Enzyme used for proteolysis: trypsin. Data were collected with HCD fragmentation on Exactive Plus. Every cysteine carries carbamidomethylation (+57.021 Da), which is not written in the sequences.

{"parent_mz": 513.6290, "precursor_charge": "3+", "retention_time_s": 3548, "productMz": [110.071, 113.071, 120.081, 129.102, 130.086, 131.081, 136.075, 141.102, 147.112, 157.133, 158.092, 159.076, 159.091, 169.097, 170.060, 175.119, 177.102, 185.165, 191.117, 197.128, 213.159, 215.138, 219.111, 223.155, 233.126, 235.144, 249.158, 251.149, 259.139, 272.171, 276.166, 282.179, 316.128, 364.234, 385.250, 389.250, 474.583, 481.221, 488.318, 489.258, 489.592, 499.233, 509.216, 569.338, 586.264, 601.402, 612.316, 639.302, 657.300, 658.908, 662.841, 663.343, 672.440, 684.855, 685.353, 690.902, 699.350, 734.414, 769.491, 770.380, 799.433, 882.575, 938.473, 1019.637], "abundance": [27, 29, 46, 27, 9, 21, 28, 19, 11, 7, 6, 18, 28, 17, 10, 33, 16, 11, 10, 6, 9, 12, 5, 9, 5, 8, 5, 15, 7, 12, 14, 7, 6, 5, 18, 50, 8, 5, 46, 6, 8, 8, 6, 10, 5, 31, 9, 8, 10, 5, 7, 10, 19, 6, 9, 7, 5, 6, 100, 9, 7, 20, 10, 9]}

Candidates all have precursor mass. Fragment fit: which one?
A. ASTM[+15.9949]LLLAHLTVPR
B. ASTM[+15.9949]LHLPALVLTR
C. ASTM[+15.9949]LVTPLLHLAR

B, ASTM[+15.9949]LHLPALVLTR. Matched ions (b and y): 6 for A, 16 for B and 5 for C.

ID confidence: 99%
Fragment annotation:
110.071: imm. H
131.081: a2
141.102: int PA-CO
158.092: y1-NH3
159.076: b2
169.097: int PA
175.119: y1
185.165: int LV-CO
197.128: int LT-H2O
213.159: int LV
215.138: int LT
223.155: int LH-CO
251.149: int LH
259.139: y2-NH3
276.166: y2
282.179: int LPA
364.234: int LHL
385.250: y7(2+)
389.250: y3
488.318: y4
499.233: int TM[+15.9949]LH
601.402: y5
657.300: b6
658.908: y12-CH4SO(2+)
672.440: y6
690.902: y12(2+)
734.414: y13(2+)
769.491: y7
770.380: b7
882.575: y8
938.473: b9
1019.637: y9